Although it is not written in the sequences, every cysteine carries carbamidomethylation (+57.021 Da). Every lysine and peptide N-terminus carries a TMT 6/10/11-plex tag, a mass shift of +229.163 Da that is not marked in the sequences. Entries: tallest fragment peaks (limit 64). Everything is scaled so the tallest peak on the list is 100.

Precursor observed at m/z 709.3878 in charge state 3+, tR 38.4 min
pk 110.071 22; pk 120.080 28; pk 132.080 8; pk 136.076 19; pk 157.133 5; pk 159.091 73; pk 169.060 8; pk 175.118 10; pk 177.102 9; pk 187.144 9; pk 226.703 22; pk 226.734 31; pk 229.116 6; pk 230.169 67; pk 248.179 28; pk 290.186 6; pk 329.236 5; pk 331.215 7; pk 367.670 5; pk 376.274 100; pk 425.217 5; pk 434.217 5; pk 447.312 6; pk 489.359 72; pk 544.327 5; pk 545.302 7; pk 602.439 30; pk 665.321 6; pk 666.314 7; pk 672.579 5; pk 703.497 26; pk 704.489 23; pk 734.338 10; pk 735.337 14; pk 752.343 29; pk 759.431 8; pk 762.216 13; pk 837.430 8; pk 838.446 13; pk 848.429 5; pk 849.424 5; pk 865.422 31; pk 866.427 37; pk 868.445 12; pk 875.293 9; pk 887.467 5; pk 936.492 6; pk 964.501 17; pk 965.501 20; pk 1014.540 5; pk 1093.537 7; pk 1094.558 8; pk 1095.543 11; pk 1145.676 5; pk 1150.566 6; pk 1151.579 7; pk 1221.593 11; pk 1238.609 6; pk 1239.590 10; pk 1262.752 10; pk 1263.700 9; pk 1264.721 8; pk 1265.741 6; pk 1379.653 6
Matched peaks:
376.274 → y(1)
489.359 → y(2)
602.439 → y(3)
703.497 → y(4)
331.215 → b(1)
665.321 → b(4)
752.343 → b(5)
865.422 → b(6)
964.501 → b(7)
1093.537 → b(8)
1150.566 → b(9)
1145.676 → y(8)-NH3
734.338 → b(5)-H2O
837.430 → a(6)
936.492 → a(7)
229.116 → internal VE
159.091 → immonium W
230.169 → whole tag
704.489 → y(4) 13C
965.501 → b(7) 13C
1094.558 → b(8) 13C
1095.543 → b(8) 13C2
1151.579 → b(9) 13C
Proposed sequence: TCSSSLVEGSWTILK (0.99)
Chemical formula: C88[13C]8H158N20[15N]2O29S
Calculated monoisotopic mass: 2125.1495 Da
Mass error: -3.7 ppm
Precursor neutral mass: 2125.142 Da
Order taken from the database: C2-S4, S10-W11

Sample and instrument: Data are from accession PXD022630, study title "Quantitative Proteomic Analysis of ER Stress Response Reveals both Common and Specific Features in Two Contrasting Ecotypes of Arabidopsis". This sample is of Arabidopsis thaliana origin. Recorded for this sample: material: whole seedlings. The digest was prepared with trypsin. Instrument: Q Exactive; fragmentation: HCD.